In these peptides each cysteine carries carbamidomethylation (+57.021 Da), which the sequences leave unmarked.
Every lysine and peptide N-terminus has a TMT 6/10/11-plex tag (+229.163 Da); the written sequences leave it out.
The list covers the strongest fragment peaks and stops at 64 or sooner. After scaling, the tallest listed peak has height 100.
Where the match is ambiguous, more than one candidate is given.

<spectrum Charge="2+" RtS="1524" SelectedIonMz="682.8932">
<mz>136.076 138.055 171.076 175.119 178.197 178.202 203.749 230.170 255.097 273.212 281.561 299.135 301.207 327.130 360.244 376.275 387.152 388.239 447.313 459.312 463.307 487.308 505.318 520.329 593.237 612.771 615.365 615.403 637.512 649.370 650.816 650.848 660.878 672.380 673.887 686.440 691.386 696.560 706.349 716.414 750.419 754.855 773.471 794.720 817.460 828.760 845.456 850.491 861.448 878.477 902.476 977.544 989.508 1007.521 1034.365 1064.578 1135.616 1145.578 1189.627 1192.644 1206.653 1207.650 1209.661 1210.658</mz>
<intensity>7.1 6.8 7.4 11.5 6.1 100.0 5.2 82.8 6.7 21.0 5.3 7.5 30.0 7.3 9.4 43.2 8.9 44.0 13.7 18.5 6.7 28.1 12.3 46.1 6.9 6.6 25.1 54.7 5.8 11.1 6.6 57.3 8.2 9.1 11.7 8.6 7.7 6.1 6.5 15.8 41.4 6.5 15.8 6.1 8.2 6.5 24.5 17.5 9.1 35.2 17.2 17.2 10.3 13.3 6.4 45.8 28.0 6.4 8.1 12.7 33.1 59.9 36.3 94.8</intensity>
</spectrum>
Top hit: ASVQTEGSK
Posterior probability: 0.99
Alternative assignments: none
Modified residues: only the fixed ones; Elemental formula: C52[13C]8H103N13[15N]2O20; Calculated mass: 1363.7713 Da; Explained intensity: 45%; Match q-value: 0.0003; Organism: Mus musculus; Observed mass: 1363.772 Da; Order not shown by the fragments: none
Identified fragments: intact tag at 230.170, y3 at 520.329, y8 at 1064.578, b2 at 388.239, y1 at 376.275, y5 at 750.419, y6 at 878.477, b1 at 301.207, b3 at 487.308, b4 at 615.365, b6 at 845.456, a1 at 273.212, a3 at 459.312, y7 at 977.544, b7 at 902.476, b5 at 716.414, prec-18^2 at 673.887, y4 at 649.370, b8 at 989.508, a2 at 360.244, y6-17 at 861.448, a6 at 817.460, y2 at 463.307

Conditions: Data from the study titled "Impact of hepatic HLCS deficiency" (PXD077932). The sample was sourced from Mus musculus. Sample details: run type: fraction series; material: liver; genotype: Hlcs floxed; time: 24 h fasted; tmt mix: eGFP-injected control and iCre-injected Hlcs liver knockout; fraction: 14. The protease used was trypsin. The measurements used Orbitrap Fusion Lumos as the mass spectrometer and HCD for fragmentation.